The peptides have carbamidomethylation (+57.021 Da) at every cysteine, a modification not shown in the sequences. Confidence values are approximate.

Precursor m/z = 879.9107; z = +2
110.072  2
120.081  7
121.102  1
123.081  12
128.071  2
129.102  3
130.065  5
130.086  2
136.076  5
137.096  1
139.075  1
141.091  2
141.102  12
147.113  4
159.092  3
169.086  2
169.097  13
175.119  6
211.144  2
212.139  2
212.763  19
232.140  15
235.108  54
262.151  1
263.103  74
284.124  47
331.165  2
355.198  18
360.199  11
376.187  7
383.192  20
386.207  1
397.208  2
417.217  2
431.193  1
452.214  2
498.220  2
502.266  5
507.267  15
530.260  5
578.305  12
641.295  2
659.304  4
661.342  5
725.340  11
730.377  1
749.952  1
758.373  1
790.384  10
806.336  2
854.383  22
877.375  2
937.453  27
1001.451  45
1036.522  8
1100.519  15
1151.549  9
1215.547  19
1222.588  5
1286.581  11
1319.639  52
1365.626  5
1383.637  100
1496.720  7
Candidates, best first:
1) DFLPADVFEM(+15.99)AFQGR - firm
Mods: oxidation on M10
Share of listed intensity explained: 86%
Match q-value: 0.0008
Precursor neutral mass: 1757.807 Da
Residues the ladder does not order: D1-F2
What each peak is:
| m/z | ion |
|---|---|
| 175.12 | y(1) |
| 232.14 | y(2) |
| 360.20 | y(3) |
| 507.27 | y(4) |
| 578.31 | y(5) |
| 725.34 | y(6) |
| 854.38 | y(7) |
| 1001.45 | y(8) |
| 1100.52 | y(9) |
| 1215.55 | y(10) |
| 1286.58 | y(11) |
| 1383.64 | y(12) |
| 1496.72 | y(13) |
| 263.10 | b(2) |
| 376.19 | b(3) |
| 659.30 | b(6) |
| 758.37 | b(7) |
| 661.34 | y(6)-CH4SO |
| 790.38 | y(7)-CH4SO |
| 937.45 | y(8)-CH4SO |
| 1036.52 | y(9)-CH4SO |
| 1151.55 | y(10)-CH4SO |
| 1222.59 | y(11)-CH4SO |
| 1319.64 | y(12)-CH4SO |
| 1365.63 | y(12)-H2O |
| 641.30 | b(6)-H2O |
| 235.11 | a(2) |
| 730.38 | a(7) |
| 141.10 | internal-PA-CO |
| 169.10 | internal-PA |
| 211.14 | internal-LP |
| 284.12 | internal-PAD |
| 383.19 | internal-PADV |
| 397.21 | internal-LPAD |
| 530.26 | internal-PADVF |
| 120.08 | immonium F |

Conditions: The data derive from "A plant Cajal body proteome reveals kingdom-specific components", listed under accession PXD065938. Sample species: Nicotiana benthamiana. The study isolates plant Cajal bodies from Nicotiana benthamiana leaves by fluorescence-activated nuclei and particle sorting of coilin-GFP-labelled particles and profiles them by label-free proteomics against nuclear input and negative-control samples. TurboID proximity labelling with Cajal body proteins as baits, against free TurboID, complements the isolated proteome. The deposited runs are search-engine peak list partitions, each pooling spectra from all samples of one experiment. Digestion of the proteins employed trypsin. The software merged each recognised isotope cluster into one peak at charge 1.